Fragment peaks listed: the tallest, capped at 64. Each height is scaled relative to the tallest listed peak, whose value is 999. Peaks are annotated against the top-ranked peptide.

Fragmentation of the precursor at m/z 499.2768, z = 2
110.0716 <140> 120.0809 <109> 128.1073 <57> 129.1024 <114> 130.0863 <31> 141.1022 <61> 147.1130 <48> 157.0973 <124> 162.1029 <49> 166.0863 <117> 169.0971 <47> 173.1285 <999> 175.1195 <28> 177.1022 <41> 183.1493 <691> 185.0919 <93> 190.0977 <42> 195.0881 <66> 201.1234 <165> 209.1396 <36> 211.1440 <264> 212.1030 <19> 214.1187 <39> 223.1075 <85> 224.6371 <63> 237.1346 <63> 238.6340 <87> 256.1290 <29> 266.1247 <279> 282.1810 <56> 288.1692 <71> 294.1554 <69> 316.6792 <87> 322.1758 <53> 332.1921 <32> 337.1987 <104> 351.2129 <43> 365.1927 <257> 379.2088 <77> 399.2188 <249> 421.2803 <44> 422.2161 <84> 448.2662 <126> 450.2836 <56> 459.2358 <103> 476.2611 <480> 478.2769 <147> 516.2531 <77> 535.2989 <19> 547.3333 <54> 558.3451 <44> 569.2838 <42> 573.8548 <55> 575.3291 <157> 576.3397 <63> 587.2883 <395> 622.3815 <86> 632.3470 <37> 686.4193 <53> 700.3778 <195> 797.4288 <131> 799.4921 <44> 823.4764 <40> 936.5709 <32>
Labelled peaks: a2 173.1285, int PLAGH 476.2611, y6 587.2883, int AGH 266.1247, int AGHV 365.1927, y8++ 399.2188, y7 700.3778, b2 201.1234, int PLAGHV 575.3291, imm H 110.0716, y8 797.4288, y1 166.0863, imm F 120.0809, y4 459.2358, y2 223.1075, y5 516.2531, int LAGH 379.2088, int GHV 294.1554, int PLA 282.1810, y3 322.1758
Top hit: TVPLAGHVGF
Confidence: 99%
Molecular formula: C47H72N12O12 | Calculated mass: 996.5393 Da | Error: -0.2 ppm | Explained intensity: 55% | Bonds covered: 8 of 9 | Organism: Homo sapiens

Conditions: The biological source of the sample is Homo sapiens. Fragmentation was done with HCD.